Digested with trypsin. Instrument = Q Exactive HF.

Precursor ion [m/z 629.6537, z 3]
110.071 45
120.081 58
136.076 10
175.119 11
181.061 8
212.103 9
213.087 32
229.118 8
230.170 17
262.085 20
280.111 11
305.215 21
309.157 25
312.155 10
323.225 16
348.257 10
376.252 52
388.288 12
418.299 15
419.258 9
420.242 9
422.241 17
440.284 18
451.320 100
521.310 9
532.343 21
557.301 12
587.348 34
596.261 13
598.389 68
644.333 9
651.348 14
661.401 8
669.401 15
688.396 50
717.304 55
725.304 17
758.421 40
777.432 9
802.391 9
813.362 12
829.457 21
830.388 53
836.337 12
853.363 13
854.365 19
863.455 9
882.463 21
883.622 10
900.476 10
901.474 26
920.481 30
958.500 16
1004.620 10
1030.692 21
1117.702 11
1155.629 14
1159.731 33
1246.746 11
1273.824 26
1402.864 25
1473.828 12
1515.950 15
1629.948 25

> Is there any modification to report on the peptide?
Yes. The peptide carries the following: oxidation on M2, carbamidomethylation on C11 and a TMTpro tag on K13.

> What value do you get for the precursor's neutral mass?
Result 1885.939 Da; calc: (m/z − 1.00728) × 3.

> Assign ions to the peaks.
451.320 = y(1) | 598.389 = y(2) | 758.421 = y(3) | 829.457 = y(4) | 958.500 = y(5) | 262.085 = b(2) | 717.304 = b(6) | 830.388 = b(7) | 813.362 = b(7)-NH3 | 802.391 = a(7) | 309.157 = int(PPN) | 422.241 = int(PPNL) | 521.310 = int(PPNLV) | 120.081 = imm(F) | 305.215 = tag ion

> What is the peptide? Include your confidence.
NM(ox)FPPNLVEAC(cam)FK(tmtpro)
Posterior probability: 0.98

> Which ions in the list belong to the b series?
b2, b6 and b7.

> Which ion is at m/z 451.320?
Ion y(1) is the peak at m/z 451.320: the last residue (K), charge 1+.

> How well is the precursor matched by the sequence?
The computed m/z is 629.6536; the error is therefore +0.1 ppm.